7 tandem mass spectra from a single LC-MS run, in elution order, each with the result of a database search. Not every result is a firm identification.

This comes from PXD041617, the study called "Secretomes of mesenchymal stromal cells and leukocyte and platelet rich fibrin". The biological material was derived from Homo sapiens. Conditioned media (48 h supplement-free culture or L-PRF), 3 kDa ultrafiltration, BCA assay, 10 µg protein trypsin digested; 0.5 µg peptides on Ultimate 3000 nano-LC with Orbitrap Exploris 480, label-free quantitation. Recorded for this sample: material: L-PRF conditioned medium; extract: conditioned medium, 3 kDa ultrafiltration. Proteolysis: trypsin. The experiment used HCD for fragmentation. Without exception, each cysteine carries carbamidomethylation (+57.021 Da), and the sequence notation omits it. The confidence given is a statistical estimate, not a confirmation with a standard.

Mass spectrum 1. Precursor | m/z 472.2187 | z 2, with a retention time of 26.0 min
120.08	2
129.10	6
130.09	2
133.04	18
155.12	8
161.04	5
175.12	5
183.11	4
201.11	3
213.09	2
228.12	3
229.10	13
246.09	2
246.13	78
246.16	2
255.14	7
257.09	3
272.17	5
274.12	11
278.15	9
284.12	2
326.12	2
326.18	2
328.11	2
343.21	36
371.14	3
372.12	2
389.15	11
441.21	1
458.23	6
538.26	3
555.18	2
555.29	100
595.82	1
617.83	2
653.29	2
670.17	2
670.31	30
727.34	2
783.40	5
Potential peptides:
1. CLDPDAPR [99%]
Modified residues: only the fixed ones
Molecular formula: C38H62N12O14S
Intensity explained: 84%
Protein: Platelet basic protein (PPBP, P02775)
Ion assignments:
120.08	2	?
129.10	6	?
130.09	2	?
133.04	18	a1
155.12	8	?
161.04	5	?
175.12	5	y1
183.11	4	?
201.11	3	?
213.09	2	int. DP
228.12	3	?
229.10	13	?
246.09	2	?
246.13	78	a2
246.16	2	?
255.14	7	y2-NH3
257.09	3	?
272.17	5	y2
274.12	11	b2
278.15	9	y5^2
284.12	2	int. PDA
326.12	2	?
326.18	2	y3-NH3
328.11	2	int. DPD
343.21	36	y3
371.14	3	b3-H2O
372.12	2	?
389.15	11	b3
441.21	1	y4-NH3
458.23	6	y4
538.26	3	y5-NH3
555.18	2	?
555.29	100	y5
595.82	1	?
617.83	2	?
653.29	2	y6-NH3
670.17	2	?
670.31	30	y6
727.34	2	?
783.40	5	y7

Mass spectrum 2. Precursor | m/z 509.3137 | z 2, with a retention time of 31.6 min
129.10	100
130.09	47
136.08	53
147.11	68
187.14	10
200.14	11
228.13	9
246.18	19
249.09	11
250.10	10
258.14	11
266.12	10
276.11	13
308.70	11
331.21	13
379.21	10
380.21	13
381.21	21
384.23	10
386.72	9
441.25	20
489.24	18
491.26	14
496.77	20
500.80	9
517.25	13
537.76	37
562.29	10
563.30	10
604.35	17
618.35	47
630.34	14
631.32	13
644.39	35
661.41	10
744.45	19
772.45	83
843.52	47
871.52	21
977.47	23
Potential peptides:
1. VQRLFQVK [99%]
Modified residues: none
Molecular formula: C47H80N14O11
Intensity explained: 51%
Ion assignments:
129.10	100	y1-H2O
130.09	47	y1-NH3
136.08	53	?
147.11	68	y1
187.14	10	?
200.14	11	a2
228.13	9	b2
246.18	19	y2
249.09	11	?
250.10	10	?
258.14	11	?
266.12	10	?
276.11	13	?
308.70	11	?
331.21	13	?
379.21	10	?
380.21	13	?
381.21	21	?
384.23	10	?
386.72	9	b6^2
441.25	20	?
489.24	18	?
491.26	14	?
496.77	20	?
500.80	9	precursor-NH3^2
517.25	13	?
537.76	37	?
562.29	10	?
563.30	10	?
604.35	17	?
618.35	47	?
630.34	14	?
631.32	13	?
644.39	35	b5
661.41	10	?
744.45	19	a6
772.45	83	b6
843.52	47	a7
871.52	21	b7
977.47	23	?

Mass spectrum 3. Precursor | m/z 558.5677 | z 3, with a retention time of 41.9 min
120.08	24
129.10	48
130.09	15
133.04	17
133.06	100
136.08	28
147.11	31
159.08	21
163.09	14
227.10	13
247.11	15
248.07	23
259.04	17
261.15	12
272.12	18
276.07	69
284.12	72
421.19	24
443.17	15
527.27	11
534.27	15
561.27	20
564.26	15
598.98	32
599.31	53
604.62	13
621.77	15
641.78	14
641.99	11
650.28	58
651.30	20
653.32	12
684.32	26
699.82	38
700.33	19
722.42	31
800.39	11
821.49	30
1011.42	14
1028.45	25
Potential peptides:
1. DCVGDVTENQICNK with a sodium ion in place of a proton (+21.982 Da) (unlocalised) [90%]
Protein: Thrombospondin-1 (THBS1, P07996)
Ion assignments:
120.08	24	?
129.10	48	y1-H2O
130.09	15	y1-NH3
133.04	17	immonium C(cam)
133.06	100	?
136.08	28	?
147.11	31	y1
159.08	21	?
163.09	14	?
227.10	13	?
247.11	15	?
248.07	23	a2
259.04	17	?
261.15	12	y2
272.12	18	int. VGD
276.07	69	b2
284.12	72	?
421.19	24	y3
443.17	15	?
527.27	11	?
534.27	15	y4
561.27	20	?
564.26	15	y9^2
598.98	32	?
599.31	53	?
604.62	13	?
621.77	15	y10^2
641.78	14	y11-NH3^2
641.99	11	?
650.28	58	y11^2
651.30	20	?
653.32	12	?
684.32	26	?
699.82	38	y12^2
700.33	19	?
722.42	31	?
800.39	11	?
821.49	30	?
1011.42	14	y8-NH3
1028.45	25	y8

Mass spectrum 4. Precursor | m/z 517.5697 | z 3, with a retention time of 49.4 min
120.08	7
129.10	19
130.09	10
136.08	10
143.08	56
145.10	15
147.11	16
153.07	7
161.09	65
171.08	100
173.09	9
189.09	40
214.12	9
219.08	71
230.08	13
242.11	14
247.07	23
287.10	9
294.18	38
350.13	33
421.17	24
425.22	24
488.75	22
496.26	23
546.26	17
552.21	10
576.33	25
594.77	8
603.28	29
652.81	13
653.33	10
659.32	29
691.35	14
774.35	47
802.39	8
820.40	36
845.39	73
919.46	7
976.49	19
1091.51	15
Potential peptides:
1. DMVNDGVEDLRCK [99%]
Modified residues: only the fixed ones
Molecular formula: C61H103N19O24S2
Intensity explained: 35%
Protein: Glutathione S-transferase P (GSTP1, P09211)
Ion assignments:
120.08	7	?
129.10	19	y1-H2O
130.09	10	y1-NH3
136.08	10	?
143.08	56	?
145.10	15	?
147.11	16	y1
153.07	7	?
161.09	65	?
171.08	100	?
173.09	9	?
189.09	40	?
214.12	9	?
219.08	71	a2
230.08	13	?
242.11	14	?
247.07	23	b2
287.10	9	int. NDG
294.18	38	?
350.13	33	?
421.17	24	?
425.22	24	?
488.75	22	y8^2
496.26	23	?
546.26	17	y9^2
552.21	10	?
576.33	25	y4
594.77	8	y10-NH3^2
603.28	29	y10^2
652.81	13	y11^2
653.33	10	?
659.32	29	?
691.35	14	y5
774.35	47	?
802.39	8	y6-H2O
820.40	36	y6
845.39	73	?
919.46	7	y7
976.49	19	y8
1091.51	15	y9

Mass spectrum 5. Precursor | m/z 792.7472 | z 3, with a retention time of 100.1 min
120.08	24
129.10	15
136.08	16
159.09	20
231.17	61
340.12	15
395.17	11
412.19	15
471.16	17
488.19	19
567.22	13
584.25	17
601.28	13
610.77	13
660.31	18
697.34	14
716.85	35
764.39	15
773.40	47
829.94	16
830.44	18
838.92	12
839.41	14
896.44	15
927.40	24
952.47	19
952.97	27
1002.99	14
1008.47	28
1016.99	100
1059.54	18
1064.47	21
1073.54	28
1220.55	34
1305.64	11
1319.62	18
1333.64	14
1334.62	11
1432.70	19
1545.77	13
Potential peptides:
1. AGNNMLLVGVHGPRTPCEEILV [60%]
Ion assignments:
120.08	24	?
129.10	15	?
136.08	16	?
159.09	20	?
231.17	61	y2
340.12	15	b4-NH3
395.17	11	?
412.19	15	?
471.16	17	b5-NH3
488.19	19	b5
567.22	13	?
584.25	17	b6-NH3
601.28	13	b6
610.77	13	?
660.31	18	?
697.34	14	b7-NH3
716.85	35	?
764.39	15	?
773.40	47	y14-H2O^2
829.94	16	?
830.44	18	?
838.92	12	?
839.41	14	?
896.44	15	?
927.40	24	?
952.47	19	b18^2
952.97	27	b18^2+i
1002.99	14	?
1008.47	28	b19-NH3^2
1016.99	100	b19^2
1059.54	18	?
1064.47	21	?
1073.54	28	b20^2
1220.55	34	?
1305.64	11	?
1319.62	18	?
1333.64	14	?
1334.62	11	?
1432.70	19	?
1545.77	13	?

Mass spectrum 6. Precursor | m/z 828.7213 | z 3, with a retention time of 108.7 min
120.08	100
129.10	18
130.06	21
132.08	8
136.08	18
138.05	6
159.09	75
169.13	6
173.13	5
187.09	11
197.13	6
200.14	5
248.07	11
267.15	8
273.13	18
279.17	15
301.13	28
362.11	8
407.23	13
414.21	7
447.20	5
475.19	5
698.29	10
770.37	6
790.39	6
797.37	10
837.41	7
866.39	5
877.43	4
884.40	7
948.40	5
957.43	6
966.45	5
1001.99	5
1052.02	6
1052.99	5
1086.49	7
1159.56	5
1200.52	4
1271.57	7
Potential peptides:
1. HYGPGWVSMANAGKDTNGSQFFI [90%]
Modified residues: none
Molecular formula: C112H158N30O33S
Intensity explained: 60%
Protein: Peptidyl-prolyl cis-trans isomerase B (PPIB, P23284)
Ion assignments:
120.08	100	immonium F
129.10	18	?
130.06	21	?
132.08	8	?
136.08	18	immonium Y
138.05	6	?
159.09	75	immonium W
169.13	6	?
173.13	5	?
187.09	11	?
197.13	6	?
200.14	5	?
248.07	11	?
267.15	8	?
273.13	18	a2
279.17	15	y2
301.13	28	b2
362.11	8	?
407.23	13	?
414.21	7	?
447.20	5	?
475.19	5	?
698.29	10	b6
770.37	6	?
790.39	6	?
797.37	10	b7
837.41	7	?
866.39	5	b8-H2O
877.43	4	?
884.40	7	b8
948.40	5	?
957.43	6	?
966.45	5	?
1001.99	5	?
1052.02	6	?
1052.99	5	?
1086.49	7	b10
1159.56	5	?
1200.52	4	b11
1271.57	7	b12

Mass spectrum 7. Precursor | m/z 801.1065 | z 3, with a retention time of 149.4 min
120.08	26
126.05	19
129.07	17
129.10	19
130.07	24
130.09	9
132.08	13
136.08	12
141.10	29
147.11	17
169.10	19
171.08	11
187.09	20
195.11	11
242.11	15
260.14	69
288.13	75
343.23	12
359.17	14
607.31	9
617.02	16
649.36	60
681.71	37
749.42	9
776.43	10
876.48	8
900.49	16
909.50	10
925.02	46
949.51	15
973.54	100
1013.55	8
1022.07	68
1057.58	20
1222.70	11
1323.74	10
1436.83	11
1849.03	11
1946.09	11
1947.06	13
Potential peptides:
1. TWAPPPSIDLTNFLVRYSPVK [99%]
Modified residues: none
Molecular formula: C114H173N27O30
Intensity explained: 73%
Protein: Fibronectin (FN1, P02751)
Ion assignments:
120.08	26	immonium F
126.05	19	?
129.07	17	?
129.10	19	y1-H2O
130.07	24	?
130.09	9	y1-NH3
132.08	13	?
136.08	12	immonium Y
141.10	29	int. AP-CO
147.11	17	y1
169.10	19	int. AP
171.08	11	?
187.09	20	?
195.11	11	int. PP
242.11	15	?
260.14	69	a2
288.13	75	b2
343.23	12	y3
359.17	14	b3
607.31	9	int. PPPSID
617.02	16	?
649.36	60	?
681.71	37	y18^3
749.42	9	y6
776.43	10	y13^2
876.48	8	y15^2
900.49	16	?
909.50	10	?
925.02	46	y16^2
949.51	15	?
973.54	100	y17^2
1013.55	8	y18-NH3^2
1022.07	68	y18^2
1057.58	20	y19^2
1222.70	11	y10
1323.74	10	y11
1436.83	11	y12
1849.03	11	y16
1946.09	11	y17
1947.06	13	?